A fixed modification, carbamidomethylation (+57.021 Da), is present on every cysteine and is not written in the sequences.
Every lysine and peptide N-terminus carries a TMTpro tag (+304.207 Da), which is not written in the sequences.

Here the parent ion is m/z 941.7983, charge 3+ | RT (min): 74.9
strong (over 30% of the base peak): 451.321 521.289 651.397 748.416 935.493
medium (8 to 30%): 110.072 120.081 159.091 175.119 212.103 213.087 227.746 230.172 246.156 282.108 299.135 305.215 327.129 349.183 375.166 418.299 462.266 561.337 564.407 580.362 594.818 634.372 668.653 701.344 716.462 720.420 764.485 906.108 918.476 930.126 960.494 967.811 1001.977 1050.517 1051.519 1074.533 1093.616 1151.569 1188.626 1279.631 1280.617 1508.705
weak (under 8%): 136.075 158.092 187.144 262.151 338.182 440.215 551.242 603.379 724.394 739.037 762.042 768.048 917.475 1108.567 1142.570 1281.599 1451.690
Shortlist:
1. TDLNPDNLQGGDDLDPNYVLSSR selected as M+1 | 85%
Modified residues: only the fixed ones; Chemical formula: C113[13C]7H189N31[15N]2O45; Monoisotopic mass: 2821.3691 Da; Share of listed intensity explained: 53%; Species: Homo sapiens; Stretches of unproven order: T1-D2, P5-D6, L8-L14, P16-N17
Peak annotations: 748.416 b4 | 935.493 y8 | 521.289 b2 | 327.129 int(NPD) | 175.119 y1 | 634.372 b3 | 213.087 int(PD) | 1051.519 y9 isotope | 462.266 y4 | 1074.533 b7 | 349.183 y3 | 561.337 y5 | 305.215 cleaved tag | 212.103 int(NP) | 720.420 a4 | 960.494 b6 | 1050.517 y9 | 375.166 int(PNY) | 918.476 y8-NH3 | 724.394 y6 | 136.075 imm(Y) | 262.151 y2 | 158.092 y1-NH3 | 440.215 int(DLNP) | 917.475 y8-H2O

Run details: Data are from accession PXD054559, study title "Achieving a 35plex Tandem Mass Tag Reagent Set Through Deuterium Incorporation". The specimen is from Homo sapiens. The sample: material: cells. Digestion enzyme: trypsin. How were the ions fragmented? By HCD.